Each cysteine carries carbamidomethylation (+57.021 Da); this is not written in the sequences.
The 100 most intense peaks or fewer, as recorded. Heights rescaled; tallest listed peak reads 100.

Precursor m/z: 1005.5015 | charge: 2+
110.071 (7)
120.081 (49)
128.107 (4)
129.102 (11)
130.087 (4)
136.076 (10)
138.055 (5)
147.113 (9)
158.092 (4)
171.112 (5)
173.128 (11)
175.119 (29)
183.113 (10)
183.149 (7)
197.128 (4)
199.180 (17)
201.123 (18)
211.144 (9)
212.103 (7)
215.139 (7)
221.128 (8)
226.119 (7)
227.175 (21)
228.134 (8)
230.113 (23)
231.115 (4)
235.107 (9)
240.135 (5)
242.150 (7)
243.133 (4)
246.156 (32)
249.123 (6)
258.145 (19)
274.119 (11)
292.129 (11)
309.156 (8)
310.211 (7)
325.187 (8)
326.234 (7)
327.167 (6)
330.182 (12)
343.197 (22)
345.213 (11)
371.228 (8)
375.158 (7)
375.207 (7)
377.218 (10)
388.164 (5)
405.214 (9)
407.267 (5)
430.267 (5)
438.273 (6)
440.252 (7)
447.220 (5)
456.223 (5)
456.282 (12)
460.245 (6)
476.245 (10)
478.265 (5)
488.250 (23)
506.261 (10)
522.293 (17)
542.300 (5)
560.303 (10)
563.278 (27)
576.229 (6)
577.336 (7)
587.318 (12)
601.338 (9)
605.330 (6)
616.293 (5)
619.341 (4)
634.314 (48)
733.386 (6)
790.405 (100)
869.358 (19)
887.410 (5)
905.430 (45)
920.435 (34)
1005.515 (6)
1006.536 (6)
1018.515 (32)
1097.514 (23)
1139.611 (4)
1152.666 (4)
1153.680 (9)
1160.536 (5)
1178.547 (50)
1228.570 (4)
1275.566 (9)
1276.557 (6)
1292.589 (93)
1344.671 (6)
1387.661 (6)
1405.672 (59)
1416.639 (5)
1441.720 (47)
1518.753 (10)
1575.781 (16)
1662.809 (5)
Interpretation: VTFSGLLNCLDGVASTEAR
Estimated confidence: almost certain
Modifications: only the fixed ones | Molecular formula: C85H140N24O30S | Theoretical neutral mass: 2008.9888 Da | Share of listed intensity explained: 61% | Cleavages seen: 16 of 18 | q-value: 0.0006 | Order taken from the database: V1-T2, T16-E17
Assignments: 790.405 y8; 1292.589 y12; 1405.672 y13; 1178.547 y11; 120.081 Imm-F; 634.314 y6; 905.430 y9; 246.156 y2; 1018.515 y10; 175.119 y1; 563.278 y5; 227.175 LL internal; 258.145 SGL internal; 201.123 b2; 199.180 LL-CO internal; 1575.781 y15; 587.318 b6-H2O; 330.182 b3-H2O; 274.119 FSG-H2O internal; 173.128 a2; 292.129 FSG internal; 476.245 y4; 1518.753 y14; 183.113 b2-H2O; 235.107 FS internal; 405.214 FSGL internal; 1275.566 y12-NH3; 221.128 TF-CO internal; 371.228 SGLL internal; 228.134 LN internal; 577.336 a6; 249.123 TF internal; 1387.661 y13-H2O; 733.386 y7; 605.330 b6; 240.135 SGL-H2O internal; 1662.809 y16; 388.164 LNC internal; 1160.536 y11-H2O; 171.112 GL internal; 158.092 y1-NH3; 231.115 TF-H2O internal

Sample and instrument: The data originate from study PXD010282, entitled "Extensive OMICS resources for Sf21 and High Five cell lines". Organisms in this study: Spodoptera frugiperda and Trichoplusia ni. Conditions of this sample: strain: Sf21; material: cells; extract: tryptic peptides, high pH reversed-phase prefractionated; method: MaxQuant Andromeda peak list, HCD FTMS. Digest: trypsin. These are deconvoluted peaks, so an ion of higher charge, the precursor included, can appear at its 1+ m/z.